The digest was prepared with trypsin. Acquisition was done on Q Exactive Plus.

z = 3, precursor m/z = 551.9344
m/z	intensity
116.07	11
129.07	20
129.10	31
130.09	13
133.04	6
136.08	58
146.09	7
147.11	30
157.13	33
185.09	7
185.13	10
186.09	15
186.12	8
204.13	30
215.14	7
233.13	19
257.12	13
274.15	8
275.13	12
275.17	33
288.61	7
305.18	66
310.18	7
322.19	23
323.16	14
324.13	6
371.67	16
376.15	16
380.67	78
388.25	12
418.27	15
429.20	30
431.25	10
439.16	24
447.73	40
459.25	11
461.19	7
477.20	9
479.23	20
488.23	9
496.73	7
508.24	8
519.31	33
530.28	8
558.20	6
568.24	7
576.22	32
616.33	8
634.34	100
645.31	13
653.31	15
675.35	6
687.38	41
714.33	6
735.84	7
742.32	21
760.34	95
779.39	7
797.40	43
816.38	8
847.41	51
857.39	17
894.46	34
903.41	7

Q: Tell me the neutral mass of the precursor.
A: Using (m/z − 1.00728) × 3, the mass is 1652.781 Da.

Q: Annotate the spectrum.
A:
147.11 → y1
204.13 → y2
305.18 → y3
418.27 → y4
519.31 → y5
634.34 → y6
797.40 → y7
894.46 → y8
447.73 → y8^2
185.13 → b2
322.19 → b3
459.25 → b4
530.28 → b5
645.31 → b6
323.16 → b6^2
760.34 → b7
380.67 → b7^2
857.39 → b8
429.20 → b8^2
568.24 → b10^2
129.10 → y1-H2O
130.09 → y1-NH3
186.12 → y2-H2O
616.33 → y6-H2O
779.39 → y7-H2O
496.73 → y9-NH3^2
742.32 → b7-H2O
371.67 → b7-H2O^2
157.13 → a2
431.25 → a4
215.14 → internal-TI
275.13 → internal-HH
324.13 → internal-HAD
376.15 → internal-DPY
439.16 → internal-HADD
461.19 → internal-HHAD
477.20 → internal-PYDT
136.08 → Imm-Y

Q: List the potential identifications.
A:
- ALHHADDPYDTITGK (99%)

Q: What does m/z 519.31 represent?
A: Peak m/z 519.31 -> y5: the last 5 residues (TITGK), charge 1+.

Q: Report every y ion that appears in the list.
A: y1, y2, y3, y4, y5, y6, y7 and y8.

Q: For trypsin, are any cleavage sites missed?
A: It has none.